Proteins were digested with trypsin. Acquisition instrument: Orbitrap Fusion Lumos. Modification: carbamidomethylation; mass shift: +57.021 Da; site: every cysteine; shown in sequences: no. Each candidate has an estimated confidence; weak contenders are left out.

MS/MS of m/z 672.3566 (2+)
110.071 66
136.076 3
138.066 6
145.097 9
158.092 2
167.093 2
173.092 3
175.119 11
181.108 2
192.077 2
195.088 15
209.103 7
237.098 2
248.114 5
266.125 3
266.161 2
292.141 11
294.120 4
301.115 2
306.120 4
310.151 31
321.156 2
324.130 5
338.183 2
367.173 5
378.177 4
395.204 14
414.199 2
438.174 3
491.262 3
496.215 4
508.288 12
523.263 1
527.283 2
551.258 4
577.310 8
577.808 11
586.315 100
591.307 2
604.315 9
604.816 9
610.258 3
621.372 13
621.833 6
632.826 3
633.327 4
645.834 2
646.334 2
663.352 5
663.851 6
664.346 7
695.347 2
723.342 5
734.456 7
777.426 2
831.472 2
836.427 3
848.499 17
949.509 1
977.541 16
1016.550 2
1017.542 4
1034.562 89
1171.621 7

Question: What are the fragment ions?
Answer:
110.071: imm(H)
136.076: imm(Y)
145.097: a2
158.092: y1-17
167.093: internal HG-28
173.092: b2
175.119: y1
181.108: internal AH-28
195.088: internal HG
209.103: internal AH
266.125: internal AHG
292.141: b3-18
301.115: internal GEN
306.120: internal HGE-18
310.151: b3
321.156: y2-17
324.130: internal HGE
338.183: y2
367.173: b4
378.177: y3-17
395.204: y3
414.199: internal GENL
438.174: internal HGEN
491.262: y4-17
496.215: b5
508.288: y4
577.310: y10-18^2
577.808: y10-18^2 M+1
586.315: y10^2
610.258: b6
621.372: y5
621.833: y11^2
663.352: p-18^2
663.851: p-18^2 M+1
695.347: a7
723.342: b7
734.456: y6
831.472: y7-17
836.427: b8
848.499: y7
949.509: b9
977.541: y8
1016.550: y9-18
1017.542: y9-17
1034.562: y9
1171.621: y10

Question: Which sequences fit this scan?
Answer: {"TAHGENLLLGYR": 0.99}

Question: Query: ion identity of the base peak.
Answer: The ion at m/z 586.315 is y10^2, corresponding to the last 10 residues (HGENLLLGYR), charge 2+.

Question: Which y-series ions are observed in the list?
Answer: y1, y2, y3, y4, y5, y6, y7, y8, y9, y10 and y11.